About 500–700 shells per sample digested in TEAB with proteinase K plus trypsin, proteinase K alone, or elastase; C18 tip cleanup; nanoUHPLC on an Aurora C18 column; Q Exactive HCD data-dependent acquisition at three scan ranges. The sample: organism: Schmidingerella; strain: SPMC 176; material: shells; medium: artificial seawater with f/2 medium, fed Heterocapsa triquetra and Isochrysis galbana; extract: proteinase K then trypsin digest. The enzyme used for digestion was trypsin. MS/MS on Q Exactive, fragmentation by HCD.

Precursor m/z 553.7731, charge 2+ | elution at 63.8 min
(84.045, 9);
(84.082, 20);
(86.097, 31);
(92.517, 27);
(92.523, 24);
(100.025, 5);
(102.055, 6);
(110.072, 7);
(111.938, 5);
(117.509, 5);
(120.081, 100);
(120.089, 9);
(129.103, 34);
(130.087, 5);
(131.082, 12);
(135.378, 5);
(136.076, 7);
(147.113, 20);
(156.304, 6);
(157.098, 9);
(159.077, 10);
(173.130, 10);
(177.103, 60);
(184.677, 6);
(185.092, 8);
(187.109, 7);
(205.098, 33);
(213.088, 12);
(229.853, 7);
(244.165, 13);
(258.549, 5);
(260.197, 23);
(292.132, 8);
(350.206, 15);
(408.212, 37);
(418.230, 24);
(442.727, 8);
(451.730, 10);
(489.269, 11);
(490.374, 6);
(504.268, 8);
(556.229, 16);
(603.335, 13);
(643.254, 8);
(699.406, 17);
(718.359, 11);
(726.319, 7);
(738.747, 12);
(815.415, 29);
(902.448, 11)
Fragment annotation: 84.045 imm. E-H2O, 84.082 imm. K-NH3, 86.097 imm. L/I, 102.055 imm. E, 120.081 imm. F, 129.103 y1-H2O, 130.087 y1-NH3, 147.113 y1, 157.098 SP-CO internal, 177.103 a2, 185.092 SP internal, 205.098 b2, 213.088 PD internal, 260.197 y2, 292.132 b3, 408.212 y7²⁺, 442.727 y8-H2O²⁺, 451.730 y8²⁺, 504.268 y4, 556.229 PDVED internal, 603.335 y5, 718.359 y6, 815.415 y7, 902.448 y8
Best match: GFSPDVEDLK
Conf.: 0.99
Mods: none; Calculated monoisotopic mass: 1105.5292 Da; Precursor mass error: +2.3 ppm; Explained intensity: 66%; Backbone bonds with an ion: 7 of 9